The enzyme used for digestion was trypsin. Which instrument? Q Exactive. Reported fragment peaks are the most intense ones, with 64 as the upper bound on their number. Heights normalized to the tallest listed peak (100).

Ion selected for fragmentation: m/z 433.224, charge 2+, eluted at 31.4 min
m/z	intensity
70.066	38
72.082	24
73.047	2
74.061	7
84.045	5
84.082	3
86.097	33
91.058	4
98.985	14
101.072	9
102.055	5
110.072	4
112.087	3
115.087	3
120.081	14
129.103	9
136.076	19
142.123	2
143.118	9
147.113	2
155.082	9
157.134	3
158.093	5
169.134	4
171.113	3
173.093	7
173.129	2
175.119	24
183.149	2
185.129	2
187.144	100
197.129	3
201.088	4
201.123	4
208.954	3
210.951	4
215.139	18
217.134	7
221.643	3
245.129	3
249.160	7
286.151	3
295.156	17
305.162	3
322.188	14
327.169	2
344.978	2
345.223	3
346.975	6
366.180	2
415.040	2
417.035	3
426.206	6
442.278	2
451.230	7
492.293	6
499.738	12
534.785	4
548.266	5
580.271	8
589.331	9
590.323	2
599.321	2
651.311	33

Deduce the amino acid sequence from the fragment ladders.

At charge 2+, a precursor m/z of 433.224 gives a neutral mass of 864.433 Da.

y ions: C-terminus first, starting mass water plus a proton (19.018):
y1 175.119: +156.101 = R
y2 322.188: +147.069 = F
y3 451.230: +129.042 = E
y4 580.271: +129.041 = E
y5 651.311: +71.040 = A
Beyond the last y ion, up to the whole peptide (MH+): 214.13 = tentatively L/I + T, order unknown

These singly charged ions give only part of the sequence: <gap 214.13>AEEFR.

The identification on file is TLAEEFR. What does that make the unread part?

214.13: TL, 214.132 by calculation
Its calculated mass is 864.434 Da, and the precursor gives 864.433.

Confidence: near certain, 99%
Ions assigned: {"175.12": "y1", "322.19": "y2", "451.23": "y3", "580.27": "y4", "651.31": "y5", "215.14": "b2", "158.09": "y1-NH3", "305.16": "y2-NH3", "197.13": "b2-H2O", "74.06": "a1", "187.14": "a2", "157.13": "int. LA-CO", "173.09": "int. AE-CO", "185.13": "int. LA", "201.09": "int. AE", "84.05": "Imm-E-H2O", "86.10": "Imm-L/I", "102.06": "Imm-E", "112.09": "Imm-R-NH3", "120.08": "Imm-F"}